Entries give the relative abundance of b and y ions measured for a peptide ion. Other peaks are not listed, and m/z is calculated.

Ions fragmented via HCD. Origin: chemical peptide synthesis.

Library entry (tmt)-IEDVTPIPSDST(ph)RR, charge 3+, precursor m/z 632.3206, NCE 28
166.11  6% y2++;
175.12  16% y1+;
300.14  4% y4++;
331.22  6% y2+;
343.25  6% b1+;
449.69  90% y7++;
472.30  5% b2+;
554.76  20% y9++;
587.32  44% b3+;
654.82  4% y11++;
686.39  41% b4+;
787.44  100% b5+;
884.49  3% b6+;
898.38  70% y7+;
997.58  32% b7+;
1108.51  6% y9+;
1296.69  4% b10+

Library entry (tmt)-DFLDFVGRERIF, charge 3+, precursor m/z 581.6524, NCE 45
166.09  12% y1+;
345.20  40% b1+;
435.27  9% y3+;
438.76  20% y7++;
492.27  54% b2+;
512.29  24% y8++;
564.31  9% y4+;
569.80  8% y9++;
605.35  17% b3+;
626.35  6% y10++;
699.88  9% y11++;
720.38  100% b4+;
867.45  9% b5+

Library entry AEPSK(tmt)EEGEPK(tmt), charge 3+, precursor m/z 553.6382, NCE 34
201.09  19% b2+;
237.17  26% y2++;
376.28  13% y1+;
473.33  100% y2+;
500.76  6% b7++;
593.79  6% b9++;
602.37  4% y3+;
637.87  13% y7++;
659.39  38% y4+;
681.39  19% y8++;
729.91  100% y9++;
788.44  11% y5+;
917.48  9% y6+

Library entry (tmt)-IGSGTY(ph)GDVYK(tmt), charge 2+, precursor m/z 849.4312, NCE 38
343.25  90% b1+;
376.28  100% y1+;
400.28  42% b2+;
487.31  26% b3+;
539.34  52% y2+;
544.33  14% b4+;
638.41  56% y3+;
645.38  11% b5+;
753.43  6% y4+;
810.46  13% y5+;
888.41  3% b6+;
945.43  3% b7+;
1053.49  4% y6+;
1060.45  27% b8+;
1154.53  3% y7+;
1159.52  6% b9+;
1211.55  7% y8+;
1298.59  4% y9+;
1322.59  5% b10+;
1355.61  10% y10+

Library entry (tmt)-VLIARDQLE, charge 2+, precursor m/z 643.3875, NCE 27
148.06  7% y1+;
261.14  10% y2+;
329.24  55% b1+;
391.78  11% b5++;
442.32  26% b2+;
449.29  81% b6++;
513.32  31% b7++;
555.41  30% b3+;
569.86  100% b8++;
626.44  22% b4+;
660.33  5% y5+;
731.37  20% y6+;
844.45  30% y7+;
897.57  7% b6+;
957.54  89% y8+;
1025.63  4% b7+

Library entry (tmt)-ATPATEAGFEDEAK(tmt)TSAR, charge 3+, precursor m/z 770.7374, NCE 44
175.12  61% y1+;
246.16  12% y2+;
301.21  100% b1+;
333.19  11% y3+;
402.26  85% b2+;
431.77  6% y6++;
434.24  12% y4+;
496.29  9% y7++;
553.80  3% y8++;
570.34  35% b4+;
671.39  19% b5+;
791.49  5% y5+;
800.44  18% b6+;
820.41  2% y13++;
862.53  8% y6+;
871.47  10% b7+;
928.49  11% b8+;
991.57  13% y7+;
1106.60  6% y8+;
1235.64  6% y9+;
1319.63  2% b11+;
1439.73  4% y11+;
1510.77  4% y12+

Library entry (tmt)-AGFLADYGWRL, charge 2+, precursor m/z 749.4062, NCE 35
288.20  4% y2+;
301.21  15% b1+;
358.23  12% b2+;
505.30  20% b3+;
531.30  4% y4+;
618.38  17% b4+;
683.86  12% b10++;
689.42  12% b5+;
694.37  100% y5+;
804.45  91% b6+;
880.43  5% y7+;
967.51  8% b7+;
993.52  5% y8+;
1024.53  23% b8+;
1197.61  11% y10+

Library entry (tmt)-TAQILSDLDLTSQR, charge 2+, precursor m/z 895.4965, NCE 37
175.12  34% y1+;
303.18  7% y2+;
331.22  46% b1+;
390.21  9% y3+;
402.26  38% b2+;
491.26  9% y4+;
530.31  76% b3+;
604.34  100% y5+;
643.40  43% b4+;
719.37  6% y6+;
756.48  25% b5+;
832.45  42% y7+;
843.51  7% b6+;
947.48  5% y8+;
958.54  26% b7+;
1034.51  13% y9+;
1071.62  4% b8+;
1147.60  17% y10+;
1186.65  22% b9+;
1260.68  7% y11+;
1299.74  2% b10+;
1388.74  3% y12+;
1400.78  1% b11+;
1459.78  4% y13+

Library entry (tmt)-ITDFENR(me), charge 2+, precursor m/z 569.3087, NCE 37
189.13  50% y1+;
303.18  76% y2+;
343.25  32% b1+;
432.22  3% y3+;
444.30  10% b2+;
559.33  100% b3+;
579.29  83% y4+;
694.32  8% y5+;
706.40  29% b4+;
795.36  32% y6+;
835.44  41% b5+;
949.48  15% b6+